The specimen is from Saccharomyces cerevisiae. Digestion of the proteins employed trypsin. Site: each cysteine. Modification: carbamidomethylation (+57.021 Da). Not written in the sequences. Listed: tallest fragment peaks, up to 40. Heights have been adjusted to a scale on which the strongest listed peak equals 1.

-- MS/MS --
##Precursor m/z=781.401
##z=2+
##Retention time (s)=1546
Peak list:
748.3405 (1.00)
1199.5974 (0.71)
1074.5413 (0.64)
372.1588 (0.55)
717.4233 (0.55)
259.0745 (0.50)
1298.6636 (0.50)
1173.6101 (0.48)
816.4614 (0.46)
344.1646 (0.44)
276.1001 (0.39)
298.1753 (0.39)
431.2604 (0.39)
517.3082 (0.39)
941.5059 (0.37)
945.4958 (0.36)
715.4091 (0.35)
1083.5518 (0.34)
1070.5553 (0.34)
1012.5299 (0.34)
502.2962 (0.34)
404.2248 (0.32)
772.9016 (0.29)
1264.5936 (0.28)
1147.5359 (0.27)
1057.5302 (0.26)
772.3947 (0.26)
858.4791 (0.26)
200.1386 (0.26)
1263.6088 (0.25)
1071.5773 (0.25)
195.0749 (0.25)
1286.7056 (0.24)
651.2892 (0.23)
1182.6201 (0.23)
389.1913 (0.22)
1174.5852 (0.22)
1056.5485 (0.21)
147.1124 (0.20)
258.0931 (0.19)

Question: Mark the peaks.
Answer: 147.1124 [y1]; 258.0931 [b2-H2O]; 259.0745 [b2-NH3]; 276.1001 [b2]; 372.1588 [b3-NH3]; 389.1913 [b3]; 431.2604 [y4]; 502.2962 [y5]; 715.4091 [y8]; 772.3947 [precursor-H2O++]; 772.9016 [precursor-H2O++ M+1]; 816.4614 [y9]; 945.4958 [y10]; 1056.5485 [y11-H2O]; 1057.5302 [y11-NH3]; 1074.5413 [y11]; 1173.6101 [y12]; 1286.7056 [y13]

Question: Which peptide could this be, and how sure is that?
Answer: QM(+15.99)IVEETGGVAGQVK (confident, 99%)

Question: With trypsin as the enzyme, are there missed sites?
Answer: No missed sites.

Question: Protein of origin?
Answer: Adenylyltransferase and sulfurtransferase UBA4 (UBA4, P38820), residues 50 to 64.

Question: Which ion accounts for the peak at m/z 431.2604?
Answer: That's y4 at m/z 431.2604, in other words the last 4 residues (GQVK), charge 1+.